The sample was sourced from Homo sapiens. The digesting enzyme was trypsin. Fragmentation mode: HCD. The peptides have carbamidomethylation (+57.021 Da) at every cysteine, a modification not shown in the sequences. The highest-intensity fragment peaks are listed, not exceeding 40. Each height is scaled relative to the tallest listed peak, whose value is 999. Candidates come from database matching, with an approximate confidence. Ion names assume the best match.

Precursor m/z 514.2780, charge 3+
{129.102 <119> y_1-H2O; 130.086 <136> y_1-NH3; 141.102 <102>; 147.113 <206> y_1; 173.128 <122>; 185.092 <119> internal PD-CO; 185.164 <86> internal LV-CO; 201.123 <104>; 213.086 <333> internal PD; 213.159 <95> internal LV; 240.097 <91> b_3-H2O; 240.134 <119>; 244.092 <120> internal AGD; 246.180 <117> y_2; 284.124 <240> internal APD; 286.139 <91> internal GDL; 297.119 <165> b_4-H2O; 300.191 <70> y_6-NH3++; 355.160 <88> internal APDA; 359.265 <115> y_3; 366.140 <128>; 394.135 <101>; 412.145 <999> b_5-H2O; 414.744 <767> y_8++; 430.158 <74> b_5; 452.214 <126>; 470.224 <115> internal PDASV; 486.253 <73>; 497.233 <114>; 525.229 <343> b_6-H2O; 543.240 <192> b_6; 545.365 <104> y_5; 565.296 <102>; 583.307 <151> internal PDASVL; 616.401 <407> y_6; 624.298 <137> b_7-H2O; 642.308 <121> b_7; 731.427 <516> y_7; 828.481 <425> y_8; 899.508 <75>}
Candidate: EGAGDLVAPDASVLVK, 99%
Modifications: none; Elemental formula: C67H113N17O24; Calculated mass: 1539.8144 Da; Share of listed intensity explained: 85%; Protein match: Inactive peptidyl-prolyl cis-trans isomerase FKBP6 (FKBP6, O75344); Protein positions: 45-60; Neutral mass: 1539.812 Da; Order not fixed by the main ion series: E1-D5, S12-V13